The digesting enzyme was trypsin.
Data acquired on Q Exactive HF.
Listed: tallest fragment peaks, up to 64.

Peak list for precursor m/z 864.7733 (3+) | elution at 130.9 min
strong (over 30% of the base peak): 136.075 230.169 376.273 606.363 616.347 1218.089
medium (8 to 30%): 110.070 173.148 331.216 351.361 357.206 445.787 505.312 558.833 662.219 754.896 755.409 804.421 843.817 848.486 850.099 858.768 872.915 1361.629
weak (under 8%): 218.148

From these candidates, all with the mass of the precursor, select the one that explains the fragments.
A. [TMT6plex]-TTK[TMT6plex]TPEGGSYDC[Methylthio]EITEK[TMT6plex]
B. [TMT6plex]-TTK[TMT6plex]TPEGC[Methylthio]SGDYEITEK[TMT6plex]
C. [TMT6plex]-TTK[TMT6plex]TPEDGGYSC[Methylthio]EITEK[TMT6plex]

C; [TMT6plex]-TTK[TMT6plex]TPEDGGYSC[Methylthio]EITEK[TMT6plex]. A count of matched b and y ions gives 8 for A, 8 for B and 11 for C.

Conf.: 99%
Annotation:
230.169: cleaved tag
616.347: b(7)^2
606.363: y(3)
136.075: immonium Y
376.273: y(1)
858.768: precursor-18^3
1361.629: y(10)
505.312: y(2)
445.787: b(4)^2
558.833: b(6)^2
848.486: y(5)
872.915: b(12)^2
754.896: b(10)^2
331.216: b(1)